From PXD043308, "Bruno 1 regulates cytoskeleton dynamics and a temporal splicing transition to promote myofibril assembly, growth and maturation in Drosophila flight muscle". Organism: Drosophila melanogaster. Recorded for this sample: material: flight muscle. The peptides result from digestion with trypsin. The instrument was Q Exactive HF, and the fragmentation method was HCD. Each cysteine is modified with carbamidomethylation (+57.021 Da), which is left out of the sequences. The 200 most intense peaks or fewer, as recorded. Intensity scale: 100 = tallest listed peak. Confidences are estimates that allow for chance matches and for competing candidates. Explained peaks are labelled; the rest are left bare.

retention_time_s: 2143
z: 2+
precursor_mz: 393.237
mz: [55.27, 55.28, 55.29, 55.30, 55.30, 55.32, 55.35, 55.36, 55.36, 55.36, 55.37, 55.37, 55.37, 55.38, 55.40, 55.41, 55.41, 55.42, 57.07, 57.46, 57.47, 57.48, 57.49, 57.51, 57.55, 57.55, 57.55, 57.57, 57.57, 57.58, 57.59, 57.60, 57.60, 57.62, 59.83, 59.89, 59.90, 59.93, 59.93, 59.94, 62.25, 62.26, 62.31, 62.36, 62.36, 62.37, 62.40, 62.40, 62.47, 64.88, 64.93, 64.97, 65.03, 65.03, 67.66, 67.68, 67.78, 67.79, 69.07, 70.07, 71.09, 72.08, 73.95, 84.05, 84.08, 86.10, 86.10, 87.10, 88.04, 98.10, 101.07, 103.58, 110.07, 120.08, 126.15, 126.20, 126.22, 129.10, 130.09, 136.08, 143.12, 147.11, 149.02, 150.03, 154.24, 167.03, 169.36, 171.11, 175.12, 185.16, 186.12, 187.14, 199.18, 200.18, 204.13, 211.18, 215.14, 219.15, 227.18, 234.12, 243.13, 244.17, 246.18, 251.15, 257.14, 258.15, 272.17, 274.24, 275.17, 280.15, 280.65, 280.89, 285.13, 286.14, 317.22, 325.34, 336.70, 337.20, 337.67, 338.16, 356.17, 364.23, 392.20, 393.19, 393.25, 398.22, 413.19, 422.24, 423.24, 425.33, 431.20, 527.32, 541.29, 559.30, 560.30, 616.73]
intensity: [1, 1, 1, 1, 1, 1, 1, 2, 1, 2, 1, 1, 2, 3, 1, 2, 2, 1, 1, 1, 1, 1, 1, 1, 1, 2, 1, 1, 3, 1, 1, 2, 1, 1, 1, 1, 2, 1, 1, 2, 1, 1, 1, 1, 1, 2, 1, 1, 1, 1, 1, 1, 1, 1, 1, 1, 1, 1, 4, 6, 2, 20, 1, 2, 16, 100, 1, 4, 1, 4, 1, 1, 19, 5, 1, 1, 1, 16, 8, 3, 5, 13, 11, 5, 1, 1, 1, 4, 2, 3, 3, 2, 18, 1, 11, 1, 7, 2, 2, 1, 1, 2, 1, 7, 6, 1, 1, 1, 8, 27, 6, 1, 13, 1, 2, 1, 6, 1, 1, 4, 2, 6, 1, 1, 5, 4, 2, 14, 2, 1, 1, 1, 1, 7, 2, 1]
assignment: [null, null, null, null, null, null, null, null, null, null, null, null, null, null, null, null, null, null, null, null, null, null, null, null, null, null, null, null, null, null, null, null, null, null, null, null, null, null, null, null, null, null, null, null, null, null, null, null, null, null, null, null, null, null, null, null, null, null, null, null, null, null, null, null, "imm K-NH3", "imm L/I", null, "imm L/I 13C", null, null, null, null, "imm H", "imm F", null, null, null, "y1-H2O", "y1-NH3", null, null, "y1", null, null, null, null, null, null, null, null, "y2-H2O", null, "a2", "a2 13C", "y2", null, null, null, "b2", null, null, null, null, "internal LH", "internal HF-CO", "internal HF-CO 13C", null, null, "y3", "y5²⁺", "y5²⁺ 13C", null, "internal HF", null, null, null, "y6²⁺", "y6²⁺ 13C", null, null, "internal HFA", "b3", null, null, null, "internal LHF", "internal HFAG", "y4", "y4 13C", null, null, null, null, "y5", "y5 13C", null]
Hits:
#1 ILHFAGK | high
PTMs: none; Share of listed intensity explained: 62%; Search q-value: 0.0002; Residues the ladder does not order: none